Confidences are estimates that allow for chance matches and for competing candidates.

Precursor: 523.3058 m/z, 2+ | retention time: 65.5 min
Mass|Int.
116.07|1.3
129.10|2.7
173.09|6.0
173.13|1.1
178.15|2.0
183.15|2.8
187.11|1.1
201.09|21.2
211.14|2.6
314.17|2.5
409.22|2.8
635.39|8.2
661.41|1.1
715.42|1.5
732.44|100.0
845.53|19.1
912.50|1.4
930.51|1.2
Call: AELPLLYRA
Reliability: 90%
Other possibilities: AELPLFRSL, 5%
More than one sequence is compatible with the scan.
PTMs: none | Error: +0.3 ppm | Bonds covered: 4 of 8 | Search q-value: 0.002 | Measured neutral mass: 1044.597 Da
Assignments (top candidate): 173.09 (a2); 183.15 (LP-CO internal); 201.09 (b2); 211.14 (LP internal); 314.17 (b3); 409.22 (y3); 635.39 (y5); 715.42 (y6-NH3); 732.44 (y6); 845.53 (y7)

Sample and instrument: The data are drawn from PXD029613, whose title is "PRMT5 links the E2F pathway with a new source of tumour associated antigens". The sample is from Homo sapiens. Immunopeptidomics of HLA class I peptides from HCT116 colon cancer cells treated with the PRMT5 inhibitor T1-44 or DMSO vehicle. The aim is to find retained-intron-derived peptides presented on MHC class I after PRMT5 inhibition. Sample conditions: strain: HCT116; material: colon cancer cells. The workflow contained no protease digestion step. The instrument in this experiment was Orbitrap Fusion Lumos.